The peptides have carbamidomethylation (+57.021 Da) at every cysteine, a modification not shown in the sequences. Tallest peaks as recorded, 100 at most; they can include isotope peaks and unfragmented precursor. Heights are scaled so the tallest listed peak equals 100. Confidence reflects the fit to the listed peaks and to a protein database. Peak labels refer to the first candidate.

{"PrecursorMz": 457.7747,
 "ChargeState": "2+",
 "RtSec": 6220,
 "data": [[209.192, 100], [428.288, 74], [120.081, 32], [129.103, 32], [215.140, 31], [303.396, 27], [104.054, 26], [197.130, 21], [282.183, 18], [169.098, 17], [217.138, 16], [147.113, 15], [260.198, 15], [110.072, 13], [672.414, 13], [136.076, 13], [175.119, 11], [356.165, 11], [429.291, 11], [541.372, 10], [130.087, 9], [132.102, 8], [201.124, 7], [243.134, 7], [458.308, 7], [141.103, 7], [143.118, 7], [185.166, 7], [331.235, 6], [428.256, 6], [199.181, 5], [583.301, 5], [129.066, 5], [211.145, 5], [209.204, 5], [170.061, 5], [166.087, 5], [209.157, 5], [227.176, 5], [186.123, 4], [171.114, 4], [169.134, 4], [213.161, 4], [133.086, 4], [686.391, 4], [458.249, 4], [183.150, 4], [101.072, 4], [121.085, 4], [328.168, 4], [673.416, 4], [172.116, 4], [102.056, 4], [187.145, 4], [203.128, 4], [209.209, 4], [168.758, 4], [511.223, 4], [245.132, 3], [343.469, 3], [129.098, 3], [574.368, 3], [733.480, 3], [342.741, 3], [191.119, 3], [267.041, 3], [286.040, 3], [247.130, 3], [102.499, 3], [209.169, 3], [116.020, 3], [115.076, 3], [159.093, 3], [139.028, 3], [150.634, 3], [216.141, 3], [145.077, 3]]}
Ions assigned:
102.056 a1
104.054 Imm-M
129.103 y1-18
130.087 y1-17
147.113 y1
215.140 a2
216.141 a2 13C
243.134 b2
260.198 y2
282.183 internal-IPA
331.235 y3
356.165 b3-18
428.288 y4
429.291 y4 13C
541.372 y5
672.414 y6
673.416 y6 13C
Match: EIMIPALK
ID confidence: 0.99
Modified residues: none; Formula: C42H75N9O11S; Calculated mass: 913.5307 Da; Precursor mass error: +4.6 ppm; Intensity explained: 38%; Bonds covered: 6 of 7; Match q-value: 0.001; Source protein: 2-oxoglutarate dehydrogenase, mitochondrial (Ogdh1, A8JNU6); Position in protein: 279-286; Taxon: Drosophila melanogaster; Measured neutral mass: 913.535 Da; Termini: one end was not made by the enzyme; Residues the ladder does not order: E1-I2

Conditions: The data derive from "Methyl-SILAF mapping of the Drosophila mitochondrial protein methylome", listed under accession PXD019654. Sample origin: Drosophila melanogaster. Digestion of the proteins employed trypsin. Acquired with HCD fragmentation.